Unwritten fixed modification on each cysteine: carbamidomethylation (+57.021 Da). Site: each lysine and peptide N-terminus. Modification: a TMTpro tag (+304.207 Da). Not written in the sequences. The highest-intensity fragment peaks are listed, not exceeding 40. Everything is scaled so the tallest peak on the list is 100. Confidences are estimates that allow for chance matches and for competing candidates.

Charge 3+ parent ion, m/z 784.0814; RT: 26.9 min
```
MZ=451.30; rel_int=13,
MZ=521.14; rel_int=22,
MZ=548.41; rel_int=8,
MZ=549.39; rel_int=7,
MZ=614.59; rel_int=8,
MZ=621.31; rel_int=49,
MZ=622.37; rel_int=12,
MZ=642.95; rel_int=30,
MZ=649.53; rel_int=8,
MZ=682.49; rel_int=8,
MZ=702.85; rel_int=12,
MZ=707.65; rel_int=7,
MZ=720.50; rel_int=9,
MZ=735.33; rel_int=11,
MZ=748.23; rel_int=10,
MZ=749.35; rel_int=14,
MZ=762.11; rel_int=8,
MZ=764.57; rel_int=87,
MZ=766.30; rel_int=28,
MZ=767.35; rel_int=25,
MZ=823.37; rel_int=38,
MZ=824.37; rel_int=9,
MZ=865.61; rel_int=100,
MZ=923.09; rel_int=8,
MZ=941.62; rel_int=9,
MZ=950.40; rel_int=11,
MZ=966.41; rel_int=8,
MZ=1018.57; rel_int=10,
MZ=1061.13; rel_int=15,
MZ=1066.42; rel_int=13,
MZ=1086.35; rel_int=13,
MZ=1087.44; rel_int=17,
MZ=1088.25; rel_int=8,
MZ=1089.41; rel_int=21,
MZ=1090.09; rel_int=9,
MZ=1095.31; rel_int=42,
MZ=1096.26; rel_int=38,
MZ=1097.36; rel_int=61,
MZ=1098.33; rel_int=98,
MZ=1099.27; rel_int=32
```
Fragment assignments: 451.30 [y1], 614.59 [y6++], 642.95 [y7++], 707.65 [y8++], 764.57 [y10++], 548.41 [y11+++], 923.09 [y13++], 966.41 [y14++], 621.31 [b3], 823.37 [b5], 1066.42 [b8], 950.40 [b14++], 941.62 [b14-H2O++], 865.61 [y12++ or y2-H2O], 622.37 [b3 13C], 824.37 [b5 13C]
Interpretation: NSN(+0.98)SDGGEGGEGTKK
Probability: 90%
Not ruled out: N(+0.98)SNSDGGEGGEGTKK 5%
The fragments leave the site open.
Mods: deamidation on N3
Calculated mass: 2349.2230 Da
Precursor mass error: -0.3 ppm
Matched intensity: 44%
Cleavages seen: 9 of 14
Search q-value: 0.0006
Source protein: ADP-ribosylation factor GTPase-activating protein 1 (ARFGAP1, Q8N6T3)
Location: 375-389
Protein's organism: Homo sapiens
Measured neutral mass: 2349.222 Da
Residues whose order the peaks leave open: G10-K14

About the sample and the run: The sample analysed here came from Homo sapiens. Cleaved with trypsin. How were the spectra acquired? On Orbitrap Eclipse, using CID. The fragment scans are low resolution (about ±0.5 m/z).